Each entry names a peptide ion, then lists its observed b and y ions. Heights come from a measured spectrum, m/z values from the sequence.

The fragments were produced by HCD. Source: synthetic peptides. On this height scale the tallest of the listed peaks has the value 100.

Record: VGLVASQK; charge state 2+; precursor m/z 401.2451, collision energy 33
147.11 21 y1
157.10 28 b2
270.18 47 b3
275.17 27 y2
323.20 2 y6++
362.20 67 y3
433.24 100 y4
532.31 74 y5
645.39 21 y6
702.41 88 y7

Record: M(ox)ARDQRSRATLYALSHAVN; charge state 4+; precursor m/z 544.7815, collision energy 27
133.06 6 y1
232.13 5 y2
490.21 32 b4
544.79 100 y10++
550.62 1 b14+++
562.97 45 y15+++
579.63 11 b15+++
580.31 3 y11++
625.32 10 b16+++
649.00 9 b17+++
682.02 1 b18+++

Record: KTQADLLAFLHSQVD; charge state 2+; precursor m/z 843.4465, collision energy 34
134.04 48 y1
230.15 39 b2
544.27 48 b5
585.26 100 y5
619.85 39 b11++
657.36 26 b6
663.36 39 b12++
698.35 35 y6
727.39 48 b13++
770.44 30 b7
776.93 30 b14++
841.48 48 b8
845.42 26 y7
916.45 43 y8
988.55 52 b9
1029.54 22 y9
1101.63 87 b10
1142.62 26 y10
1238.69 22 b11

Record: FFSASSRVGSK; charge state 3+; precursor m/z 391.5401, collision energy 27
147.11 6 y1
234.14 2 y2
291.17 3 y3
295.14 8 b2
317.19 1 y6++
360.70 15 y7++
382.18 1 b3
390.23 3 y4
396.22 21 y8++
439.74 100 y9++
513.27 31 y10++
546.34 2 y5
633.37 9 y6
720.40 41 y7
791.44 15 y8
878.47 10 y9